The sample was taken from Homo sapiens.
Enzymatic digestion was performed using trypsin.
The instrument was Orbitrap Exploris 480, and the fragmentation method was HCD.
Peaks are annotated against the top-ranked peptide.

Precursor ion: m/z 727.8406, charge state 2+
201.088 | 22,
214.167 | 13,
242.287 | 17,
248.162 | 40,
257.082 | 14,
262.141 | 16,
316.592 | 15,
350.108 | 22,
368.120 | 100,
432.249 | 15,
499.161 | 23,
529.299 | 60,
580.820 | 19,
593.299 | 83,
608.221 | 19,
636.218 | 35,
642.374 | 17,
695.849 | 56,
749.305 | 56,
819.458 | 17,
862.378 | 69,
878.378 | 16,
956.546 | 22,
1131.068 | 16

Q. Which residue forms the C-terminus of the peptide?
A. Lysine, symbol K.

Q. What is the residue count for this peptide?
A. 12 residues.

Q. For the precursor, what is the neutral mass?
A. 1453.667 Da, the result of (m/z minus 1.00728) times 2.

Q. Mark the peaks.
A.
248.16  y2
350.11  b3-H2O
368.12  b3
432.25  y4-CH4SO
499.16  b4
529.30  y5-CH4SO
593.30  y5
608.22  a5
636.22  b5
749.31  b6
819.46  y7
862.38  b7

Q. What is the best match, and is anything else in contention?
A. {"DDHMHLIPTM[+15.9949]TK": 0.98}

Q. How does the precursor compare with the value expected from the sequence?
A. Calculated m/z: 727.8420; error: -1.9 ppm.